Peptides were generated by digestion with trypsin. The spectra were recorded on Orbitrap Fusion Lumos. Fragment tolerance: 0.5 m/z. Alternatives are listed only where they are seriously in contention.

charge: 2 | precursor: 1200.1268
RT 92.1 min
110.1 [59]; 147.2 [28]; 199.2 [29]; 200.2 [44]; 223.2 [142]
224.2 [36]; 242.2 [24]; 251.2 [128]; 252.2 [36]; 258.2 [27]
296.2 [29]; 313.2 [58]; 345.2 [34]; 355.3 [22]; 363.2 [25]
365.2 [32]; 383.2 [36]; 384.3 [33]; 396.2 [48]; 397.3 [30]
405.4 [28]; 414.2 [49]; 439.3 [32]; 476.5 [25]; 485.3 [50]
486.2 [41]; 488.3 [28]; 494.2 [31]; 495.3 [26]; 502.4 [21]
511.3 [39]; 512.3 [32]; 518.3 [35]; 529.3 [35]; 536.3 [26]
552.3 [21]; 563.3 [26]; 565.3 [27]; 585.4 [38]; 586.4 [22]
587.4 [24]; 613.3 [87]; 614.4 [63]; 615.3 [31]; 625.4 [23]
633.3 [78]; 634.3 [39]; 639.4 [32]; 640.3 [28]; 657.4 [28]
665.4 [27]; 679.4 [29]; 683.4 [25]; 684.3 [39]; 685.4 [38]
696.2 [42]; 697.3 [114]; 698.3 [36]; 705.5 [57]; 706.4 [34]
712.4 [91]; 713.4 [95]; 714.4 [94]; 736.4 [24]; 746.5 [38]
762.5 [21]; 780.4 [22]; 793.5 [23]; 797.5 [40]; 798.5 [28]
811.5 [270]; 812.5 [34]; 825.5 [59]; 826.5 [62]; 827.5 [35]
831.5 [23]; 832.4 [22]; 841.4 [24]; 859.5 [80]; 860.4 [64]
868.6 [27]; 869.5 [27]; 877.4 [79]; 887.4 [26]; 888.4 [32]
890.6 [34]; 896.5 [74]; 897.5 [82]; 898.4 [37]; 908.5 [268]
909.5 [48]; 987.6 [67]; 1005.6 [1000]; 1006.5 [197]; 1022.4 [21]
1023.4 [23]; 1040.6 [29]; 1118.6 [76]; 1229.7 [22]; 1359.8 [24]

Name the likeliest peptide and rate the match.
* QALSEQGYYLQLPPPPEDLLK (99%)

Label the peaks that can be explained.
y1 (147.2), b2 (200.2), y2-H2O (242.2), b3-NH3 (296.2), b3 (313.2), y3-H2O (355.3), b4-NH3 (383.2), y4 (488.3), b5-H2O (511.3), b5 (529.3), b6-H2O (639.4), b6 (657.4), b7-NH3 (697.3), b7-NH3+i (698.3), b7 or y6 (714.4), y7-H2O (793.5), y7 (811.5), y7+i (812.5), b8-H2O (859.5), b8 (877.4), y8-H2O (890.6), y8 (908.5), y8+i (909.5), y9-H2O (987.6), y9 (1005.6), y9+i (1006.5), b9-H2O (1022.4), b9-NH3 (1023.4), b9 (1040.6), y10 (1118.6), y11-NH3 (1229.7), y12 (1359.8)